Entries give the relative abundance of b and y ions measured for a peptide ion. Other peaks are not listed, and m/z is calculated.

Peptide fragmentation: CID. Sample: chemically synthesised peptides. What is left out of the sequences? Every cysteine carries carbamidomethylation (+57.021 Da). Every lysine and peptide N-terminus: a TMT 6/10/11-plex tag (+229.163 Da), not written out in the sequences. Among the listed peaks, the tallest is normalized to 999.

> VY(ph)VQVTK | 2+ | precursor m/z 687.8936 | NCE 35
- mz:376.2757 | ab:999 | assignment:y1
- mz:477.3234 | ab:929 | assignment:y2
- mz:671.3367 | ab:689 | assignment:b3
- mz:898.4637 | ab:529 | assignment:b5
- mz:329.2386 | ab:420 | assignment:b1
- mz:1046.5485 | ab:420 | assignment:y6
- mz:704.4504 | ab:350 | assignment:y4
- mz:799.3953 | ab:350 | assignment:b4
- mz:572.2683 | ab:320 | assignment:b2
- mz:576.3918 | ab:320 | assignment:y3
- mz:803.5188 | ab:320 | assignment:y5
- mz:999.5114 | ab:190 | assignment:b6
- mz:523.7779 | ab:100 | assignment:y6²⁺
- mz:402.2631 | ab:90 | assignment:y5²⁺

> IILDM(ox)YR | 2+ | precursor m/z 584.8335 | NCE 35
- mz:684.4493 | ab:999 | assignment:b4
- mz:485.2177 | ab:619 | assignment:y3
- mz:826.4128 | ab:190 | assignment:y6
- mz:343.2543 | ab:150 | assignment:b1
- mz:456.3383 | ab:100 | assignment:b2
- mz:569.4224 | ab:90 | assignment:b3
- mz:831.4847 | ab:90 | assignment:b5
- mz:713.3287 | ab:70 | assignment:y5
- mz:994.5481 | ab:60 | assignment:b6
- mz:338.1823 | ab:30 | assignment:y2
- mz:600.2446 | ab:30 | assignment:y4
- mz:175.1190 | ab:20 | assignment:y1

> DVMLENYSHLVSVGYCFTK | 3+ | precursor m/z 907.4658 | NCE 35
- mz:765.8948 | ab:999 | assignment:b11²⁺
- mz:716.3606 | ab:949 | assignment:b10²⁺
- mz:1004.5073 | ab:889 | assignment:y6
- mz:659.8186 | ab:689 | assignment:b9²⁺
- mz:1190.6077 | ab:539 | assignment:y8
- mz:1289.6761 | ab:310 | assignment:y9
- mz:887.4558 | ab:300 | assignment:b14²⁺
- mz:784.4225 | ab:270 | assignment:y4
- mz:809.4108 | ab:250 | assignment:b12²⁺
- mz:1181.5710 | ab:250 | assignment:b8
- mz:947.4858 | ab:220 | assignment:y5
- mz:817.4327 | ab:200 | assignment:b5
- mz:1103.5757 | ab:200 | assignment:y7
- mz:376.2757 | ab:150 | assignment:y1
- mz:968.9874 | ab:150 | assignment:b15²⁺
- mz:645.3417 | ab:140 | assignment:y9²⁺
- mz:1094.5389 | ab:120 | assignment:b7
- mz:624.3918 | ab:100 | assignment:y3
- mz:931.4756 | ab:100 | assignment:b6
- mz:477.3234 | ab:90 | assignment:y2
- mz:858.9451 | ab:90 | assignment:b13²⁺
- mz:770.4132 | ab:80 | assignment:y11²⁺
- mz:688.3901 | ab:70 | assignment:b4
- mz:1122.5370 | ab:70 | assignment:b17²⁺
- mz:1402.7601 | ab:70 | assignment:y10
- mz:575.3060 | ab:60 | assignment:b3
- mz:1017.0036 | ab:60 | assignment:y15²⁺
- mz:1173.0608 | ab:60 | assignment:b18²⁺
- mz:444.2656 | ab:50 | assignment:b2
- mz:1049.0028 | ab:50 | assignment:b16²⁺
- mz:813.9292 | ab:40 | assignment:y12²⁺
- mz:895.4609 | ab:40 | assignment:y13²⁺
- mz:952.4824 | ab:40 | assignment:y14²⁺
- mz:345.1971 | ab:30 | assignment:b1
- mz:701.8837 | ab:30 | assignment:y10²⁺
- mz:1073.5457 | ab:30 | assignment:y16²⁺
- mz:1139.0659 | ab:30 | assignment:y17²⁺
- mz:1188.6001 | ab:30 | assignment:y18²⁺
- mz:1318.6299 | ab:30 | assignment:b9
- mz:1530.7823 | ab:20 | assignment:b11
- mz:474.2466 | ab:10 | assignment:y5²⁺
- mz:502.7573 | ab:10 | assignment:y6²⁺
- mz:1431.7140 | ab:10 | assignment:b10
- mz:1539.8191 | ab:10 | assignment:y11

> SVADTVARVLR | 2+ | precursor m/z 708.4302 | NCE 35
- mz:602.3347 | ab:999 | assignment:b4
- mz:814.5258 | ab:679 | assignment:y7
- mz:621.3744 | ab:330 | assignment:b10²⁺
- mz:1241.7415 | ab:210 | assignment:b10
- mz:515.2982 | ab:80 | assignment:b8²⁺
- mz:416.2707 | ab:70 | assignment:b2
- mz:802.4508 | ab:70 | assignment:b6
- mz:317.2022 | ab:60 | assignment:b1
- mz:487.3078 | ab:60 | assignment:b3
- mz:407.7665 | ab:50 | assignment:y7²⁺
- mz:614.4097 | ab:50 | assignment:y5
- mz:387.2714 | ab:40 | assignment:y3
- mz:550.3328 | ab:40 | assignment:y10²⁺
- mz:564.8323 | ab:40 | assignment:b9²⁺
- mz:929.5527 | ab:40 | assignment:y8
- mz:543.3726 | ab:30 | assignment:y4
- mz:873.4879 | ab:30 | assignment:b7
- mz:1000.5898 | ab:30 | assignment:y9
- mz:1029.5890 | ab:30 | assignment:b8
- mz:1128.6575 | ab:30 | assignment:b9
- mz:288.2030 | ab:20 | assignment:y2
- mz:1099.6582 | ab:20 | assignment:y10
- mz:713.4781 | ab:10 | assignment:y6

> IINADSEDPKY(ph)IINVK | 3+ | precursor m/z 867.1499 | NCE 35
- mz:756.9514 | ab:999 | assignment:y8²⁺
- mz:1087.5469 | ab:380 | assignment:b8
- mz:708.4250 | ab:70 | assignment:y7²⁺
- mz:922.5022 | ab:70 | assignment:y11²⁺
- mz:376.2757 | ab:40 | assignment:y1
- mz:814.4648 | ab:40 | assignment:y9²⁺
- mz:815.5552 | ab:40 | assignment:y5
- mz:949.4893 | ab:30 | assignment:b12²⁺
- mz:1063.0527 | ab:30 | assignment:b14²⁺
- mz:1112.5869 | ab:30 | assignment:b15²⁺
- mz:343.2543 | ab:20 | assignment:b1
- mz:456.3383 | ab:20 | assignment:b2
- mz:475.3441 | ab:20 | assignment:y2
- mz:589.3871 | ab:20 | assignment:y3
- mz:702.4711 | ab:20 | assignment:y4
- mz:843.4774 | ab:20 | assignment:b6
- mz:972.5200 | ab:20 | assignment:b7
- mz:1006.0313 | ab:20 | assignment:b13²⁺
- mz:1072.5557 | ab:20 | assignment:y14²⁺
- mz:1129.0977 | ab:20 | assignment:y15²⁺
- mz:641.4184 | ab:10 | assignment:b4
- mz:771.4324 | ab:10 | assignment:b10²⁺
- mz:892.9473 | ab:10 | assignment:b11²⁺
- mz:1015.5342 | ab:10 | assignment:y13²⁺

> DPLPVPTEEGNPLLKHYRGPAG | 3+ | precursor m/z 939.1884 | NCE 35
- mz:1236.1841 | ab:999 | assignment:y21²⁺
- mz:1131.1156 | ab:599 | assignment:y19²⁺
- mz:1033.0551 | ab:559 | assignment:y17²⁺
- mz:751.4551 | ab:290 | assignment:b5
- mz:804.9622 | ab:270 | assignment:y13²⁺
- mz:345.1971 | ab:240 | assignment:b1
- mz:719.4301 | ab:240 | assignment:y11²⁺
- mz:757.3740 | ab:170 | assignment:y7
- mz:555.3340 | ab:160 | assignment:b3
- mz:869.4835 | ab:160 | assignment:y14²⁺
- mz:1114.6318 | ab:140 | assignment:y8
- mz:1227.7159 | ab:140 | assignment:y9
- mz:1030.0956 | ab:130 | assignment:b15²⁺
- mz:1098.6251 | ab:80 | assignment:b16²⁺
- mz:1378.7052 | ab:80 | assignment:b11
- mz:1437.8528 | ab:80 | assignment:y11
- mz:620.3151 | ab:70 | assignment:y6
- mz:1078.5981 | ab:60 | assignment:b8
- mz:1207.6407 | ab:60 | assignment:b9
- mz:457.2518 | ab:50 | assignment:y5
- mz:776.4515 | ab:50 | assignment:y12²⁺
- mz:442.2499 | ab:40 | assignment:b2
- mz:1180.1567 | ab:40 | assignment:b17²⁺
- mz:557.8196 | ab:30 | assignment:y8²⁺
- mz:652.3867 | ab:30 | assignment:b4
- mz:1082.5892 | ab:30 | assignment:y18²⁺
- mz:1608.9172 | ab:30 | assignment:y13
- mz:614.3616 | ab:20 | assignment:y9²⁺
- mz:984.5287 | ab:20 | assignment:y16²⁺
- mz:1187.6577 | ab:20 | assignment:y20²⁺
- mz:1264.6622 | ab:20 | assignment:b10
- mz:1340.8000 | ab:20 | assignment:y10
- mz:848.5079 | ab:10 | assignment:b6
- mz:949.5556 | ab:10 | assignment:b7
- mz:1701.9260 | ab:10 | assignment:b14
- mz:1737.9597 | ab:10 | assignment:y14

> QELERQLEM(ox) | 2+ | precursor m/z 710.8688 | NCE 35
- mz:628.3458 | ab:999 | assignment:b8²⁺
- mz:692.3396 | ab:290 | assignment:y5
- mz:563.8245 | ab:230 | assignment:b7²⁺
- mz:729.3980 | ab:220 | assignment:b4
- mz:487.2714 | ab:190 | assignment:b2
- mz:600.3555 | ab:160 | assignment:b3
- mz:934.4662 | ab:120 | assignment:y7
- mz:358.2288 | ab:110 | assignment:b1
- mz:443.2532 | ab:100 | assignment:b5²⁺
- mz:1063.5088 | ab:90 | assignment:y8
- mz:507.2825 | ab:70 | assignment:b6²⁺
- mz:885.4991 | ab:70 | assignment:b5
- mz:536.2385 | ab:50 | assignment:y4
- mz:1126.6418 | ab:50 | assignment:b7
- mz:1255.6843 | ab:50 | assignment:b8
- mz:821.3822 | ab:30 | assignment:y6
- mz:295.0958 | ab:20 | assignment:y2
- mz:532.2581 | ab:20 | assignment:y8²⁺
- mz:1013.5577 | ab:20 | assignment:b6
- mz:408.1799 | ab:10 | assignment:y3

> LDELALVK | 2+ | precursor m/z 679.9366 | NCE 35
- mz:458.2812 | ab:999 | assignment:b2
- mz:376.2757 | ab:809 | assignment:y1
- mz:901.5920 | ab:749 | assignment:y6
- mz:587.3238 | ab:659 | assignment:b3
- mz:659.4653 | ab:639 | assignment:y4
- mz:884.5291 | ab:599 | assignment:b6
- mz:772.5494 | ab:569 | assignment:y5
- mz:588.4282 | ab:559 | assignment:y3
- mz:771.4450 | ab:539 | assignment:b5
- mz:475.3441 | ab:519 | assignment:y2
- mz:983.5975 | ab:460 | assignment:b7
- mz:700.4079 | ab:370 | assignment:b4
- mz:1016.6190 | ab:350 | assignment:y7
- mz:343.2543 | ab:210 | assignment:b1
- mz:386.7783 | ab:40 | assignment:y5²⁺
- mz:330.2363 | ab:10 | assignment:y4²⁺